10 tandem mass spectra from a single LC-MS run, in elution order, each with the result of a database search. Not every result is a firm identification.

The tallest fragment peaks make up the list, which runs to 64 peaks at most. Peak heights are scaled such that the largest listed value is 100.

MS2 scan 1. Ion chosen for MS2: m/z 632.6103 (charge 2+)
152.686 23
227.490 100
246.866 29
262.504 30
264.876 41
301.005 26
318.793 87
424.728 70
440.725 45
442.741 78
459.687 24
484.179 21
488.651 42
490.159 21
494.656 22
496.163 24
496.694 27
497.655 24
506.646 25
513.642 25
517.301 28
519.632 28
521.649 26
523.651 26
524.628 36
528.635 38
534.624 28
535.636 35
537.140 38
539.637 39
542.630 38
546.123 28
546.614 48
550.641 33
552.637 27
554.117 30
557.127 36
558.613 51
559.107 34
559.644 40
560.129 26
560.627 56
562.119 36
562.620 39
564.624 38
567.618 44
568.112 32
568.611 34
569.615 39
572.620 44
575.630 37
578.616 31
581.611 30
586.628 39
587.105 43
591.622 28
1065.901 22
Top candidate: none found
Observed mass: 1263.206 Da

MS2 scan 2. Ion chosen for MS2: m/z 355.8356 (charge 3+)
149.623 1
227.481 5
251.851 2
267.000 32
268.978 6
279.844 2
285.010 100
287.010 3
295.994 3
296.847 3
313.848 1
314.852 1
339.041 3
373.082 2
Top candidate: no confident match
Observed mass: 1064.485 Da

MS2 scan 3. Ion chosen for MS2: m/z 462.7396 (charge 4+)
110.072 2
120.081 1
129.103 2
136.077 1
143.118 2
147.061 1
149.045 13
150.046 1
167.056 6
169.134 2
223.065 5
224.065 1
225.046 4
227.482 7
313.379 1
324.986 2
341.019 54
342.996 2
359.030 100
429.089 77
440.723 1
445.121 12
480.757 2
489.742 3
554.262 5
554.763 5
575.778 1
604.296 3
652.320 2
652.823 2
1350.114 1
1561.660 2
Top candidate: no reliable match
Observed mass: 1846.929 Da

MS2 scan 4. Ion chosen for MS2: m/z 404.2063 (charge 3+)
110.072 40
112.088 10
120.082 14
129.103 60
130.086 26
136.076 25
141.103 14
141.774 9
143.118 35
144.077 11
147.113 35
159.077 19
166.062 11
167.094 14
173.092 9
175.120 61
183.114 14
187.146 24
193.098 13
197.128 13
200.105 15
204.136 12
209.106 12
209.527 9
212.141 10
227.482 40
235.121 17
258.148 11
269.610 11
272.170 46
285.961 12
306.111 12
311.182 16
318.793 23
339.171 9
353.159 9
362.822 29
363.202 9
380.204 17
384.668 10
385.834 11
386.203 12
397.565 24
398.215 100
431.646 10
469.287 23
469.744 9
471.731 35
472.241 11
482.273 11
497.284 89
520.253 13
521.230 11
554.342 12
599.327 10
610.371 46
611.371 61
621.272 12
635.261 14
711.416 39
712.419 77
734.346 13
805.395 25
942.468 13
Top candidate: unidentified
Observed mass: 1209.597 Da

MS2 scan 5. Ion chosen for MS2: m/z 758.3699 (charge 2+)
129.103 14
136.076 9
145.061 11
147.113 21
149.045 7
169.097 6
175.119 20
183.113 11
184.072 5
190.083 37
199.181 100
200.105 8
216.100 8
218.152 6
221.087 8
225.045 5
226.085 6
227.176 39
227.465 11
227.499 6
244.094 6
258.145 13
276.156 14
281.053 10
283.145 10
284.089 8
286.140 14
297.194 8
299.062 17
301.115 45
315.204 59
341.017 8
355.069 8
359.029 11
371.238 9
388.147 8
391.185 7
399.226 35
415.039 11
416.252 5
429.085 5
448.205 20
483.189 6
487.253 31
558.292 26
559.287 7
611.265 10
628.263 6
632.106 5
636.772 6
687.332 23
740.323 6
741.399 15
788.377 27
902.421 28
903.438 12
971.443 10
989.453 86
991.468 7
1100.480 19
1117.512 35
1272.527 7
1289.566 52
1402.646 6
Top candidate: not identified
Observed mass: 1514.725 Da

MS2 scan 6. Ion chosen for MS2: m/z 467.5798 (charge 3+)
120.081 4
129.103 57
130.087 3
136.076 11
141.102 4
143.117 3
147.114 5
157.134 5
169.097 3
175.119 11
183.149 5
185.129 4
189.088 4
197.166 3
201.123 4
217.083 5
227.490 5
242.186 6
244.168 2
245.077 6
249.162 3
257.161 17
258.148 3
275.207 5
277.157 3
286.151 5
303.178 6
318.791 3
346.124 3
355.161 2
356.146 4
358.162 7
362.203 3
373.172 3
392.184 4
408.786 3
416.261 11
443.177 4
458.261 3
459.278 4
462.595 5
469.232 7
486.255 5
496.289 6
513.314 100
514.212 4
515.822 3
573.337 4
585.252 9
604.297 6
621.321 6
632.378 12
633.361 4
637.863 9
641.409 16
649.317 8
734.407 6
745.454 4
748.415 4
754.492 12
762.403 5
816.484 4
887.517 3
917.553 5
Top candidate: not identified
Observed mass: 1399.718 Da

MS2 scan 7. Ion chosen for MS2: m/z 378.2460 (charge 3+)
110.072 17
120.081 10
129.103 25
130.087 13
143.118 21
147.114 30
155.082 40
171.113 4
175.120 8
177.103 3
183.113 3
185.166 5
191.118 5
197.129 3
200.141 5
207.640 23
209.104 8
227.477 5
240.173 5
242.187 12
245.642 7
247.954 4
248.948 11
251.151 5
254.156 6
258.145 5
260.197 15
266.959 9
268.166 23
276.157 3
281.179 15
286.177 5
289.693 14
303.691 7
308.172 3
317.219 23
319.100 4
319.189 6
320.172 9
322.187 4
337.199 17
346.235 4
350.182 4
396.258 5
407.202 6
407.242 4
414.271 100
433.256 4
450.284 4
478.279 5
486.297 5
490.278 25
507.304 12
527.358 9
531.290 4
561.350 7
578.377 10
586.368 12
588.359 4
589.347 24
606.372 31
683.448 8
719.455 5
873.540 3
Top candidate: not identified
Observed mass: 1131.716 Da

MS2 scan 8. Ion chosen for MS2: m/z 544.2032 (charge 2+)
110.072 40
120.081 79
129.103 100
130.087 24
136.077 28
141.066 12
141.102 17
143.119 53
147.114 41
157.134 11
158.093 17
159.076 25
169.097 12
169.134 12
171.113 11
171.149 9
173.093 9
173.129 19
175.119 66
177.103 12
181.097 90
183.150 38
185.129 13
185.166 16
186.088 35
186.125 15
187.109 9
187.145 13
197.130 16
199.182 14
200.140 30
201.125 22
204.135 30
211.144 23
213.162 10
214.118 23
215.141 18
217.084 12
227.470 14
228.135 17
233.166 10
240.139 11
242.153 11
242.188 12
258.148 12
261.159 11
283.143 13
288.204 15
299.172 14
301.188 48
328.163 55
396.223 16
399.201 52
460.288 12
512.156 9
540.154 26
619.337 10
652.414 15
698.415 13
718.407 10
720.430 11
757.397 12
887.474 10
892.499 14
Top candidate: not identified
Observed mass: 1086.392 Da

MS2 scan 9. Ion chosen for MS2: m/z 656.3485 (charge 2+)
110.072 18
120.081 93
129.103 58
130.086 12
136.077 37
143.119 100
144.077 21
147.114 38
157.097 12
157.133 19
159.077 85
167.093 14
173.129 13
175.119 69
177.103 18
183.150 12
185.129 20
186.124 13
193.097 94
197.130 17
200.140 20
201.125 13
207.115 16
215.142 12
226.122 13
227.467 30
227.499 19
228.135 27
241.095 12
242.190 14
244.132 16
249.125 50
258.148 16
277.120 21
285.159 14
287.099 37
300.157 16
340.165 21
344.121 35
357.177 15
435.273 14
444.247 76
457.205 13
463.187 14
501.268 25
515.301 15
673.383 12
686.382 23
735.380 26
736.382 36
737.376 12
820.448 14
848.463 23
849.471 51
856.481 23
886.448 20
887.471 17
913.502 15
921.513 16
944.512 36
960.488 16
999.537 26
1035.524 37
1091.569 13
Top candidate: GVSFTFGAEVVAK
Match probability: 0.85
Observed mass: 1310.682 Da
Matched peaks: immonium F 120.08, a2+ 129.10, y1-NH3+ 130.09, y1+ 147.11, b2+ 157.10, y2-H2O+ 200.14, y2-NH3+ 201.13, b3-H2O+ 226.12, b3+ 244.13, y7+ 673.38, y8+ 820.45, y9+ 921.51

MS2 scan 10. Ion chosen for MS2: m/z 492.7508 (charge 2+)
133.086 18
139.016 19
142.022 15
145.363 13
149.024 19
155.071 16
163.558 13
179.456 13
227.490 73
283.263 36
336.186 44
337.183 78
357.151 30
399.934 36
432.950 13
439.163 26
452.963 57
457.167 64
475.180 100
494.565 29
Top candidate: unidentified
Observed mass: 983.487 Da

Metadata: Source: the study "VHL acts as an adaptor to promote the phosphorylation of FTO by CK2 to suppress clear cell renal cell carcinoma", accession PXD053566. The analysed material came from Homo sapiens. The digesting enzyme was trypsin. MS/MS on Q Exactive HF, fragmentation by HCD.